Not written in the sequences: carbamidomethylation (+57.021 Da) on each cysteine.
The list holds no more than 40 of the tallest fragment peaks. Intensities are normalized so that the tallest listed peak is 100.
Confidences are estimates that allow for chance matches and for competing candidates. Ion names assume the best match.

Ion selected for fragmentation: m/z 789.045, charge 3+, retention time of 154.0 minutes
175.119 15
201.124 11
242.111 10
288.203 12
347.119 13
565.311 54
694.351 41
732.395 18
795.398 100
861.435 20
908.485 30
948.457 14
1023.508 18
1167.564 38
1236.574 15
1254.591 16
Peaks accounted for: y1 = 175.119, y2 = 288.203, internal SGSD = 347.119, y4 = 565.311, y5 = 694.351, b6 = 732.395, y6 = 795.398, b7 = 861.435, y7 = 908.485, y8 = 1023.508, y10 = 1167.564, y11-H2O = 1236.574, y11 = 1254.591
Candidates, best first:
1. KFDELVESYSGSDLTEYNLR | very strong
Mods: none
Molecular formula: C104H157N25O38
Bond coverage: 11 of 19
Observed mass: 2364.113 Da
Order not fixed by the main ion series: K1-V6, S8-Y9, G11-S12, Y17-N18

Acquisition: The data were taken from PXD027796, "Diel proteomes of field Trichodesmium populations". Experimental condition: organism: Trichodesmium; material: colonies of mixed morphology; setting: open ocean surface, subtropical Atlantic; extract: SDS protein extract, tryptic digest. The digestion used trypsin. The peptides were measured on Q Exactive HF.